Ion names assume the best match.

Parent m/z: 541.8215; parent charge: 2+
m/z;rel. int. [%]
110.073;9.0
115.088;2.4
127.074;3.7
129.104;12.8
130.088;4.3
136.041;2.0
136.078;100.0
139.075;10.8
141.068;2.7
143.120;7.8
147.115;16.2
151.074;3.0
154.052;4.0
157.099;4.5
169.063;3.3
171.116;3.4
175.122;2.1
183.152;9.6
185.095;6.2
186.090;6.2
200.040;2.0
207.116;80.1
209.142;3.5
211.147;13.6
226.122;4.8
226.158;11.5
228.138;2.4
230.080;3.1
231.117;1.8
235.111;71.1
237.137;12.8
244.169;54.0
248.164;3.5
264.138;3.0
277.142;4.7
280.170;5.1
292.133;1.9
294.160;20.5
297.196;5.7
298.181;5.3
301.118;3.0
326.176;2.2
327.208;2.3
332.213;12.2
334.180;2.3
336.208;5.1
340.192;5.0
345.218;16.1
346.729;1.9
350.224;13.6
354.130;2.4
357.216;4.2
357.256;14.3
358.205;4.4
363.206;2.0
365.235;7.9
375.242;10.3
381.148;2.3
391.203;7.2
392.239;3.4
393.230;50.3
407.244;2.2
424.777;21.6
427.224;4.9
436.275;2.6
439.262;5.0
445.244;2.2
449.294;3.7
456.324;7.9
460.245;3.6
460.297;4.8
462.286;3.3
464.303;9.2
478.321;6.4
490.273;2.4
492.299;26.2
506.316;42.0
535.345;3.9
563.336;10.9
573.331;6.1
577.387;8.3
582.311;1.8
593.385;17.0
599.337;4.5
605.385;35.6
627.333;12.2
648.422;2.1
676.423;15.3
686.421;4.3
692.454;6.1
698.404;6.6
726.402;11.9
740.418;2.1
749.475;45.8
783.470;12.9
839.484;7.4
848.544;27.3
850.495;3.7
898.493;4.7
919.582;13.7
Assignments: 147.115 [y1 +K], 244.169 [y2 +P], 357.256 [y3 +L], 456.324 [y4 +V], 593.385 [y5 +H], 297.196 [y5++], 692.454 [y6 +V], 346.729 [y6++], 749.475 [y7 +G], 375.242 [y7++], 848.544 [y8 +V], 424.777 [y8++], 919.582 [y9 +A], 460.297 [y9++], 235.111 [b2 +YA], 334.180 [b3 +V], 391.203 [b4 +G], 490.273 [b5 +V], 627.333 [b6 +H], 726.402 [b7 +V], 839.484 [b8 +L], 129.104 [y1-H2O], 130.088 [y1-NH3], 226.158 [y2-H2O], 207.116 [a2], 363.206 [a4], 599.337 [a6], 698.404 [a7], 143.120 [AV-CO internal], 157.099 [VG internal], 171.116 [AV internal], 183.152 [LP-CO internal], 209.142 [VH-CO internal], 211.147 [LP internal], 228.138 [AVG internal], 237.137 [VH internal], 294.160 [GVH internal], 327.208 [AVGV internal], 336.208 [VHV internal], 350.224 [HVL internal], 393.230 [VGVH internal], 449.294 [VHVL internal], 110.073 [H immonium], 136.078 [Y immonium]
Peptide: YAVGVHVLPK (firm, 99%)
Chemical formula: C52H83N13O12
Mass error: +0.0 ppm
Matched intensity: 67%
Organism: Drosophila melanogaster
Measured neutral mass: 1081.628 Da
Likely also present: ANDPLLDPTK (2+), giving 186.090 [b2], 248.164 [y2], 301.118 [b3], 345.218 [y3], 460.245 [y4], 573.331 [y5], 686.421 [y6], 783.470 [y7]

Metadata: Derived from Drosophila melanogaster. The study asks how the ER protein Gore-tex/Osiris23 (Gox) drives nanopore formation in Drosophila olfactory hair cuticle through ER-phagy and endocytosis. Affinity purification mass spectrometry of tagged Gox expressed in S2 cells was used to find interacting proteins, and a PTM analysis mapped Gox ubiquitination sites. Experimental condition: strain: Schneider 2 (S2) cells; material: cultured cells; medium: Sf-900II serum-free medium. Digested with trypsin.